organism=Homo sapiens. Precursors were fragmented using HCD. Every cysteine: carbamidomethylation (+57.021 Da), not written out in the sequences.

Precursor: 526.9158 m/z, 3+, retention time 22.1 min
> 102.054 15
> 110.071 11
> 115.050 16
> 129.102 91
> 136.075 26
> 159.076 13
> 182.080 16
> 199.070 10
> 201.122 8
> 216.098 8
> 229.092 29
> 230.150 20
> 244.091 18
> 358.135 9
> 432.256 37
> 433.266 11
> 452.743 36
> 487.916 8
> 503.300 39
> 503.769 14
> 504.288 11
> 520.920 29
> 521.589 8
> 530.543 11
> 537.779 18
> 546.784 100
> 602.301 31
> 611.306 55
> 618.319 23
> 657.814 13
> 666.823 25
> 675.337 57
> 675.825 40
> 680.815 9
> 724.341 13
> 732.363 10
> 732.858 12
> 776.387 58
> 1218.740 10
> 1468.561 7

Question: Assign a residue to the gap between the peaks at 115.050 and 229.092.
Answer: The difference is 114.042, which corresponds to asparagine (N), residue mass 114.043.

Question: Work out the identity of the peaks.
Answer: 432.256 (y4) | 503.300 (y5 +A) | 618.319 (y6 +N[+0.9840]) | 675.337 (y7 +G) | 776.387 (y8 +T) | 452.743 (y9^2+ +K) | 546.784 (y11^2+ +ST) | 611.306 (y12^2+ +E) | 675.825 (y13^2+ +E) | 732.858 (y14^2+ +N) | 115.050 (b2 +GG) | 229.092 (b3 +N) | 358.135 (b4 +E) | 537.779 (y11-H2O^2+) | 602.301 (y12-H2O^2+) | 666.823 (y13-H2O^2+) | 724.341 (y14-NH3^2+) | 520.920 (parent-H2O^3+) | 159.076 (TG internal) | 216.098 (AGS internal) | 230.150 (TK internal) | 244.091 (NE internal) | 102.054 (immonium E)

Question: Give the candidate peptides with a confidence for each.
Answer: GGNEESTKTGN[+0.9840]AGSRL [99%]

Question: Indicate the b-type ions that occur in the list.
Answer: b2, b3 and b4.

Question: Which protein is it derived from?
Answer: Superoxide dismutase [Cu-Zn] (SOD1, P00441), residues 130 to 145.

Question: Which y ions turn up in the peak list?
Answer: y4, y5, y6, y7, y8, y9, y11, y12, y13 and y14.